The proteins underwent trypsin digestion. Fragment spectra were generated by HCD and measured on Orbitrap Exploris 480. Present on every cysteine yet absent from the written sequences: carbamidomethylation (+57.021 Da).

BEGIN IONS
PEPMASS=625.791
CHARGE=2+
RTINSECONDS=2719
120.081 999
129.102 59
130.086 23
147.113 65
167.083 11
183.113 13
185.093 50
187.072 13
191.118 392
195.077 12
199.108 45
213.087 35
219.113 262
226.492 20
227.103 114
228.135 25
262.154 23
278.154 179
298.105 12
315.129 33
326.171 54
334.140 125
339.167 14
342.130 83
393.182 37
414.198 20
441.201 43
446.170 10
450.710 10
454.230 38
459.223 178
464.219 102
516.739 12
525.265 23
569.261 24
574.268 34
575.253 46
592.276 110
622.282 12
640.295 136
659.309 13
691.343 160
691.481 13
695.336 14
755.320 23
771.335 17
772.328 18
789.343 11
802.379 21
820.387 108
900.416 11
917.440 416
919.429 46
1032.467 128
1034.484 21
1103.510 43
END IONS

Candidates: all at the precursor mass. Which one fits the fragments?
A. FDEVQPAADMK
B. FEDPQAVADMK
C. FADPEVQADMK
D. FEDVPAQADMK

Answer: C, FADPEVQADMK.

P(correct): 0.99
Peak identities:
120.081	imm. F
917.440	y8+
191.118	a2+
219.113	b2+
278.154	y2+
459.223	y8++
691.343	y6+
640.295	int. PEVQAD
1032.467	y9+
334.140	b3+
227.103	int. PE
592.276	y5+
820.387	y7+
464.219	y4+
342.130	int. DPE
147.113	y1+
129.102	y1-H2O+
326.171	int. PEV
185.093	int. DP-CO
575.253	y5-NH3+
199.108	int. PE-CO
441.201	int. DPEV
1103.510	y10+
454.230	int. PEVQ
393.182	y3+
213.087	int. DP
574.268	y5-H2O+
315.129	int. QAD
228.135	int. VQ
525.265	int. PEVQA
130.086	y1-NH3+
802.379	y7-H2O+
414.198	int. VQAD
187.072	int. AD
659.309	b6+
516.739	y9++
900.416	y8-NH3+
450.710	y8-NH3++
446.170	int. QADM